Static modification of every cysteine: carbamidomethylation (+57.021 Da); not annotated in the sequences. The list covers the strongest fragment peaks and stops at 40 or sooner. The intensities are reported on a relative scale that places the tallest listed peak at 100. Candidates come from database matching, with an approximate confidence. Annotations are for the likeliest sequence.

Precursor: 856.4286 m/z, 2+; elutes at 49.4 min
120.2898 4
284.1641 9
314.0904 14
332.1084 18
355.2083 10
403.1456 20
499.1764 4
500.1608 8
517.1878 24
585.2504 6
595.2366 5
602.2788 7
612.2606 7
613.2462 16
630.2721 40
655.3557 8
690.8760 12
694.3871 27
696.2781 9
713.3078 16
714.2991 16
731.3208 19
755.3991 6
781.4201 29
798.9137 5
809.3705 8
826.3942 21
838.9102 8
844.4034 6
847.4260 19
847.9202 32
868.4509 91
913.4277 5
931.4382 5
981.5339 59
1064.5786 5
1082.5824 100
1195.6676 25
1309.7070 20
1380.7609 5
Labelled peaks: 332.1084 b3, 355.2083 y3, 403.1456 b4, 499.1764 b5-H2O, 500.1608 b5-NH3, 517.1878 b5, 602.2788 a6, 612.2606 b6-H2O, 613.2462 b6-NH3, 630.2721 b6, 655.3557 y12(2+), 690.8760 y13(2+), 694.3871 y6, 713.3078 b7-H2O, 714.2991 b7-NH3, 731.3208 b7, 755.3991 y14(2+), 781.4201 y7, 798.9137 y15(2+), 826.3942 b8-H2O, 844.4034 b8, 847.4260 p-H2O(2+), 847.9202 p-NH3(2+), 868.4509 y8, 913.4277 b9-H2O, 931.4382 b9, 981.5339 y9, 1064.5786 y10-H2O, 1082.5824 y10, 1195.6676 y11, 1309.7070 y12
Proposed sequence: DSEANLTISSPLEAHK
Conf.: 99%
Chemical formula: C72H118N20O28
Precursor error: +0.1 ppm
From protein: Pre-mRNA-splicing factor prp12 (prp12, Q9UTT2)
Position in protein: 153-168
Organism: Schizosaccharomyces pombe
Precursor neutral mass: 1710.843 Da
Order not fixed by the main ion series: P11-E13, A14-K16

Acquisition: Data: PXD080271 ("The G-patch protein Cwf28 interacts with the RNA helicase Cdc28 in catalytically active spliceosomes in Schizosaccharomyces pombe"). This sample is of Schizosaccharomyces pombe origin. Sample conditions: strain: h- cwf28-TAP::KanMX4; genotype: Cwf28 C-terminally TAP-tagged; material: tandem affinity purification eluate from cells; treatment: bait: Cwf28-TAP; medium: YE + 5S, 32 °C; extract: tandem affinity purification, tryptic digest. Proteins were cut into peptides with trypsin. The instrument was LTQ Orbitrap Elite, and the fragmentation method was HCD.